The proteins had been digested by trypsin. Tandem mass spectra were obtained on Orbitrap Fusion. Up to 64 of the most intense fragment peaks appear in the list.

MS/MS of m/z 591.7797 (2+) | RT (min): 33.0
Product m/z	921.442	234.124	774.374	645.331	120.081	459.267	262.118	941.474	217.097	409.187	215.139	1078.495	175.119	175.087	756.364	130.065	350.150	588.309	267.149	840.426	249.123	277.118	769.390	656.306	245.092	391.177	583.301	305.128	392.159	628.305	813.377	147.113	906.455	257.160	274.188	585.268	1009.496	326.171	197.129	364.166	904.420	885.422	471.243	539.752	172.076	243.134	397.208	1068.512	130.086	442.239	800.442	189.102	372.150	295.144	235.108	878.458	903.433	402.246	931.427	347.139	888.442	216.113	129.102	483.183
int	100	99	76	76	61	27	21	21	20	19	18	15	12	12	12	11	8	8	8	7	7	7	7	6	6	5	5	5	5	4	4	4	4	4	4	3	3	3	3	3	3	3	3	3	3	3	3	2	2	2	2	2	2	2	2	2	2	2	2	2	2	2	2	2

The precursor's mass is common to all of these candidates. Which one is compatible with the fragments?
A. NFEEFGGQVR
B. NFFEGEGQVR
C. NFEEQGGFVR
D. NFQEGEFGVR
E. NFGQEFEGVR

B
Number of matched b and y ions: 7 for A, 11 for B, 5 for C, 5 for D and 5 for E.

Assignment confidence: high
Peaks accounted for:
y1+ 175.119
y2+ 274.188
y3+ 402.246
y4+ 459.267
y5+ 588.309
y6+ 645.331
y7+ 774.374
y8+ 921.442
y9+ 1068.512
b2+ 262.118
b3+ 409.187
y2-NH3+ 257.160
y4-NH3+ 442.239
y6-NH3+ 628.305
y7-H2O+ 756.364
y8-H2O+ 903.433
y8-NH3+ 904.420
b2-NH3+ 245.092
b3-H2O+ 391.177
b3-NH3+ 392.159
a2+ 234.124
FE-CO internal 249.123
FF-CO internal 267.149
FE internal 277.118
FF internal 295.144
GEGQ internal 372.150
imm F 120.081